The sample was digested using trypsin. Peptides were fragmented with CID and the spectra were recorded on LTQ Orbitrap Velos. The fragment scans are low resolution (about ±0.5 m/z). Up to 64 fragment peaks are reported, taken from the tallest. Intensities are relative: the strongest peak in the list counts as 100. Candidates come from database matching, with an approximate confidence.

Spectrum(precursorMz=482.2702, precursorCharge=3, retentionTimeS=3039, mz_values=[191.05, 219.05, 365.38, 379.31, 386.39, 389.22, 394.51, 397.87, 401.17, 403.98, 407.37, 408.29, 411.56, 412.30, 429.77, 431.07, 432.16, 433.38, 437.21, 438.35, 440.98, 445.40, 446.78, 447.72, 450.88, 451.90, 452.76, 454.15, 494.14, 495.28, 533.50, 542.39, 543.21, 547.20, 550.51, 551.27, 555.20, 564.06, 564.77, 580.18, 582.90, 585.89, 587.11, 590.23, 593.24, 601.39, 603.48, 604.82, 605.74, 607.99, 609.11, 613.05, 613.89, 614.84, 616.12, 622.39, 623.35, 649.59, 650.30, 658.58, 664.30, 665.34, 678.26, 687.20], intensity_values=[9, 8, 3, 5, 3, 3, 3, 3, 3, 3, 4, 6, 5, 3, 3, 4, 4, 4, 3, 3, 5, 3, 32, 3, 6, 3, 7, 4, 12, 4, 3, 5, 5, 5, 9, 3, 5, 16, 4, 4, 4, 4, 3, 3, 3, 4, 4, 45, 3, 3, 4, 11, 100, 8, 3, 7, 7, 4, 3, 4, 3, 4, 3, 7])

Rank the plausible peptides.
AFVR(+6.02)PSGTEDVVR(+6.02)
Posterior probability: 99%

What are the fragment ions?
y3 379.31 | y4 494.14 | y10++ 564.06 | y11++ 613.89 | b2 219.05 | b6 664.30 | y11-H2O++ 604.82 | a2 191.05 | y4 isotope 495.28